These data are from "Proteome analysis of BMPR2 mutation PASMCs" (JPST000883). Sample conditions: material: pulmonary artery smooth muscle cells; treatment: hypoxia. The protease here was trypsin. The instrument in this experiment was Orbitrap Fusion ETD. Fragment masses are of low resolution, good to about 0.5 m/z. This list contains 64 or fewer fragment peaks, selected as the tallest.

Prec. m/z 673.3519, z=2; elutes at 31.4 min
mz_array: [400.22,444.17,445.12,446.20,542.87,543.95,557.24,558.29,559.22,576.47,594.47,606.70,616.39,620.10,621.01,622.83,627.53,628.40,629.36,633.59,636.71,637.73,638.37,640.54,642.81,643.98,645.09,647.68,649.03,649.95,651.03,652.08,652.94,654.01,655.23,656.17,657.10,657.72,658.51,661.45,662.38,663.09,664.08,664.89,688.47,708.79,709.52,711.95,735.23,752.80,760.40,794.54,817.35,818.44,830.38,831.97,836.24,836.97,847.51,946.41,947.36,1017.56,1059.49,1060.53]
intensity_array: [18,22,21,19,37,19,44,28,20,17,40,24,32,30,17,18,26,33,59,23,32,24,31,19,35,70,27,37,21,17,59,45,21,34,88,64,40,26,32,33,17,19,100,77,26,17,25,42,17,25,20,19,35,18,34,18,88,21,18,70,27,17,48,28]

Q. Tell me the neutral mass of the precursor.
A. 1344.689 Da [(m/z − 1.00728) × 2].

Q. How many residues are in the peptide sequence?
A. It contains 12 residues.

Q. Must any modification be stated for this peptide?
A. None.

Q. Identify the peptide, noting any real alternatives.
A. ASKLEEELAAER [high]

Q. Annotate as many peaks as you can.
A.
y6+	688.47
y7+	817.35
y8+	946.41
y9+	1059.49
y10++	594.47
b4+	400.22
b6+	658.51
precursor-H2O++	664.08
y7+ isotope	818.44
y8+ isotope	947.36
y9+ isotope	1060.53

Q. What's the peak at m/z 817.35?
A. At m/z 817.35 the ion is y7+, which denotes the last 7 residues (EELAAER), charge 1+.